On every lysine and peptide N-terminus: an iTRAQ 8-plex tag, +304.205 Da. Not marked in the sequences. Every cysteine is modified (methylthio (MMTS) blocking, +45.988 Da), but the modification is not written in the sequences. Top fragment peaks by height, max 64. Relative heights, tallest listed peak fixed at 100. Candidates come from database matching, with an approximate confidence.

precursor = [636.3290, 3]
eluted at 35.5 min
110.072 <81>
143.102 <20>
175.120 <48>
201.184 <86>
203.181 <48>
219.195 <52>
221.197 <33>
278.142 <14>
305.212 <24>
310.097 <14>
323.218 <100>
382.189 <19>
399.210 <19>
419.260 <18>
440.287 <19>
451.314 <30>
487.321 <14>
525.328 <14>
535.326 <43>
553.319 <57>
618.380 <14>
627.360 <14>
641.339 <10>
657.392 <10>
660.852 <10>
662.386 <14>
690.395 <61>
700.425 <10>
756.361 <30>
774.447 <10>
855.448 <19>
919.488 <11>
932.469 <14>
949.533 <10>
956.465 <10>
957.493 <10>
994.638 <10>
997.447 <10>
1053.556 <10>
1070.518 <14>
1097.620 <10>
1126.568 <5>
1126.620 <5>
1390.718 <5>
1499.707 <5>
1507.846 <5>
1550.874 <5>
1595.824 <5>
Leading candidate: TFHFNTVEEVHSR (confidence 99%)
Modified residues: only the fixed ones; Chemical formula: C78[13C]7H127N24[15N]O25; Monoisotopic mass: 1905.9640 Da; Error: +0.6 ppm; Matched intensity: 41%; Backbone bonds with an ion: 8 of 12; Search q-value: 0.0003; Source protein: Leukocyte elastase inhibitor (SERPINB1, P30740); Position in protein: 57-69; Species: Homo sapiens; Precursor neutral mass: 1905.965 Da; Order taken from the database: T1-F2, E8-V10, H11-S12
Ion assignments:
immonium H: 110.072
y1+: 175.120
whole tag: 305.212
y3-NH3+: 382.189
y3+: 399.210
a2+: 525.328
b2-H2O+: 535.326
b2+: 553.319
a3+: 662.386
b3+: 690.395
y6+: 756.361
y7+: 855.448
y8+: 956.465
y9+: 1070.518

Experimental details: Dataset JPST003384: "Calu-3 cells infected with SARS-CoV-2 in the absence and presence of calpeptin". Organism of origin: Homo sapiens. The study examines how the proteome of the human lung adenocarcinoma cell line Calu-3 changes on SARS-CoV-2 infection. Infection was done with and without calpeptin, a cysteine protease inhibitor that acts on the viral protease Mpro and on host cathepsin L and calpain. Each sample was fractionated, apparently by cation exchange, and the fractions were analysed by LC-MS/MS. Experimental condition: strain: Calu-3; material: cells. Digestion was done with trypsin. Instrument used: TripleTOF 5600.